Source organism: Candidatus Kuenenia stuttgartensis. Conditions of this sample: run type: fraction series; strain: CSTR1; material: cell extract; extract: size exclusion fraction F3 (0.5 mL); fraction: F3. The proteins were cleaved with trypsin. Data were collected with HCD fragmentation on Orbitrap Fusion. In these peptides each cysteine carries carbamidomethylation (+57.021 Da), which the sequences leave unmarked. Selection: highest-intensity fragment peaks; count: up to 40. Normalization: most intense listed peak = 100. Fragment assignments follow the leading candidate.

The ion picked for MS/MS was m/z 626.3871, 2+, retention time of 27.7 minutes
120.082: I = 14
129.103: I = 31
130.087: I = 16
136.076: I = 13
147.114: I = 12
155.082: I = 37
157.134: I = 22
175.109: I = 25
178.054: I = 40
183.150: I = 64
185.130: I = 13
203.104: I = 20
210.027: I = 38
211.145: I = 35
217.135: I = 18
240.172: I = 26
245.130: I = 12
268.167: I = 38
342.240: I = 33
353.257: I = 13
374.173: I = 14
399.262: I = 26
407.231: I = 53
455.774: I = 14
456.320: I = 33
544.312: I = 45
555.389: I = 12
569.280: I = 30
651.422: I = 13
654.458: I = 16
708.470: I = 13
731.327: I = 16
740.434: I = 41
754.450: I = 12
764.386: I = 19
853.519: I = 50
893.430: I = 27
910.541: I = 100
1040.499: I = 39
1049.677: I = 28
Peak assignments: 175.109 a2, 203.104 b2, 268.167 internal IGP, 342.240 y3, 399.262 y4, 455.774 b10²⁺, 544.312 b6, 708.470 y7, 740.434 b8, 853.519 b9, 910.541 b10, 1049.677 y11
Possible peptides: {"TTGGKVPVIGPIL": "85%"}
Elemental formula: C58H102N14O16
Share of listed intensity explained: 39%
Termini: one end was not made by the enzyme
Stretches of unproven order: G3-V6, P7-V8, P11-L13